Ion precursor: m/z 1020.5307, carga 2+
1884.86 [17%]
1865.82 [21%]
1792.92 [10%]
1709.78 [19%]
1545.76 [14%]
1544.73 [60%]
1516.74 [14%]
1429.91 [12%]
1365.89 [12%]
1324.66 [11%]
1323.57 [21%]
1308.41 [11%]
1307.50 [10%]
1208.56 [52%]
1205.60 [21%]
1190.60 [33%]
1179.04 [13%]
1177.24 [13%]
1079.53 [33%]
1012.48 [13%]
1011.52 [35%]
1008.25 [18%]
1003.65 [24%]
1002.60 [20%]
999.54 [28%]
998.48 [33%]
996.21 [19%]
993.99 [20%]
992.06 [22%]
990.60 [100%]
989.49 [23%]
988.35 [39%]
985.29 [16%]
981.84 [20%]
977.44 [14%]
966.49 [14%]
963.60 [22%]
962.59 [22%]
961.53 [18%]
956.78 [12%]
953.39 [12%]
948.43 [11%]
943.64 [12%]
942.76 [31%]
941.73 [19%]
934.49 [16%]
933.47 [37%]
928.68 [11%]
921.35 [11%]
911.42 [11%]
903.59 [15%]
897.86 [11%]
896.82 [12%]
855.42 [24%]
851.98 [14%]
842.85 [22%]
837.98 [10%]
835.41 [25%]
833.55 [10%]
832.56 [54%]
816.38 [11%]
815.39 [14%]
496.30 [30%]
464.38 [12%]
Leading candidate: (tmt)-SFPRDELMPLESAYR
Chance of being right: 0.99
Elemental formula: C88[13C]4H143N22[15N]O27S; Calculated mass: 2039.0349 Da; Precursor error: +5.9 ppm; Explained intensity: 38%; Bonds covered: 9 of 14; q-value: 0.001; Protein's organism: Mus musculus; Measured neutral mass: 2039.047 Da
Peak labels: y4 (496.30) | y7 (835.41) | y8 (966.49) | y9 (1079.53) | y10 (1208.56) | y11 (1323.57) | b2 (464.38) | b5 (832.56) | b6 (961.53) | b8 (1205.60) | b11 (1544.73) | b13^2 (851.98) | b14 (1865.82) | y8-H2O (948.43) | b5-NH3 (815.39) | a11 (1516.74) | a6 or b14^2 (933.47) | prec-H2O^2 (1011.52) | b5 iso1 (833.55) | y11 iso1 (1324.66) | b11 iso1 (1545.76)

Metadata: Origin (species): Mus musculus. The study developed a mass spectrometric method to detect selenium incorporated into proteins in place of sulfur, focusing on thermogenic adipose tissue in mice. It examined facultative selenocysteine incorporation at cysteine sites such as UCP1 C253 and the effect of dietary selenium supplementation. For digestion, trypsin was used. Recorded with CID fragmentation (instrument: LTQ Orbitrap Velos). Fragment m/z values are accurate only to about 0.5.